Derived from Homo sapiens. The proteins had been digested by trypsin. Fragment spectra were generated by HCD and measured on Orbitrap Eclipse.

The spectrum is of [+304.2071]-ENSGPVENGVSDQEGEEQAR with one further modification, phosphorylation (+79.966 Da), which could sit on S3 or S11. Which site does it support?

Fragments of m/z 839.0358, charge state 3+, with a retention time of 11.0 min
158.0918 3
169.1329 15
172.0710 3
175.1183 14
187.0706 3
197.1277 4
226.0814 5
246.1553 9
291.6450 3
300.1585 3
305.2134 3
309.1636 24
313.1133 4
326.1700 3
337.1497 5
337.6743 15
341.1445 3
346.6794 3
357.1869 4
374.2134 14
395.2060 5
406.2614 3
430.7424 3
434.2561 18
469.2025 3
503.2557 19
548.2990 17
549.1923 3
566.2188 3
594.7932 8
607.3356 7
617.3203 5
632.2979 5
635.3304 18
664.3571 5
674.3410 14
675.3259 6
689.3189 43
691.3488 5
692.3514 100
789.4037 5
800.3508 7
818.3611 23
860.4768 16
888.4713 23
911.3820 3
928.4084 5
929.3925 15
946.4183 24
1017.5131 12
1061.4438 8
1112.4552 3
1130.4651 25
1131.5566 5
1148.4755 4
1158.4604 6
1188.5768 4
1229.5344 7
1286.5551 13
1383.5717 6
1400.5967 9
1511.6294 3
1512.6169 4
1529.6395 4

Site assignment: S11 ([+304.2071]-ENSGPVENGVS[+79.9663]DQEGEEQAR). With the modification on S11 there is a fit to b3 at 635.3304, b4 at 692.3514 and b6 at 888.4713; with it on S3 there is not.

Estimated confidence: 0.99
Fragment ions: [(175.1183, "y1"), (246.1553, "y2"), (374.2134, "y3"), (503.2557, "y4"), (632.2979, "y5"), (689.3189, "y6"), (818.3611, "y7"), (946.4183, "y8"), (1061.4438, "y9"), (434.2561, "b1"), (548.2990, "b2"), (635.3304, "b3"), (692.3514, "b4"), (789.4037, "b5"), (888.4713, "b6"), (1017.5131, "b7"), (1131.5566, "b8"), (1188.5768, "b9"), (158.0918, "y1-NH3"), (357.1869, "y3-NH3"), (800.3508, "y7-H2O"), (928.4084, "y8-H2O"), (929.3925, "y8-NH3"), (1130.4651, "y10-H3PO4"), (1229.5344, "y11-H3PO4"), (1286.5551, "y12-H3PO4"), (1400.5967, "y13-H3PO4"), (1529.6395, "y14-H3PO4"), (617.3203, "b3-H2O"), (674.3410, "b4-H2O"), (675.3259, "b4-NH3"), (406.2614, "a1"), (607.3356, "a3"), (664.3571, "a4"), (860.4768, "a6"), (169.1329, "int. PV-CO"), (172.0710, "int. NG"), (187.0706, "int. EG"), (197.1277, "int. PV"), (326.1700, "int. PVE"), (305.2134, "intact tag")]